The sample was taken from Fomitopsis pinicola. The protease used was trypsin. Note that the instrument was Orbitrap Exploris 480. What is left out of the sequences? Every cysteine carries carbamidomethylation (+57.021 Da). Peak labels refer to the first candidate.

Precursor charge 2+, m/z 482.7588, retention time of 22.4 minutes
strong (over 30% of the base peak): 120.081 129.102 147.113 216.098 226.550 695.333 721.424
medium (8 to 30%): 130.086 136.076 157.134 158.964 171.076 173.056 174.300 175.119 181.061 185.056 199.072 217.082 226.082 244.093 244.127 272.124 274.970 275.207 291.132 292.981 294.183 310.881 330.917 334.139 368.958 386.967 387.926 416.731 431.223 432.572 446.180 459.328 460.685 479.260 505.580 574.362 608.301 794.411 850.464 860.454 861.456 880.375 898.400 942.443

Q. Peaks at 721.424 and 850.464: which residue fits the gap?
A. The difference is 129.040, which corresponds to glutamate (E), residue mass 129.043.

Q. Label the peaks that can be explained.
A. y1 +K at 147.113 | y2 +K at 275.207 | y4 +AL at 459.328 | y5 +D at 574.362 | y6 +F at 721.424 | y7 +E at 850.464 | b2 +NE at 244.093 | y1-H2O at 129.102 | y1-NH3 at 130.086 | y7-H2O²⁺ at 416.731 | b2-H2O at 226.082 | a2 at 216.098 | int(FDA) at 334.139 | imm(F) at 120.081

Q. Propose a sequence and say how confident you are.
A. NEFDALKK (very strong, 99%)
Further peaks fit a co-eluting peptide: DGVSEGQFK/2 at m/z 483.73, with b2 at 173.056 | b3 at 272.124 | y2 at 294.183 | y4 at 479.260 | y5 at 608.301 | y6 at 695.333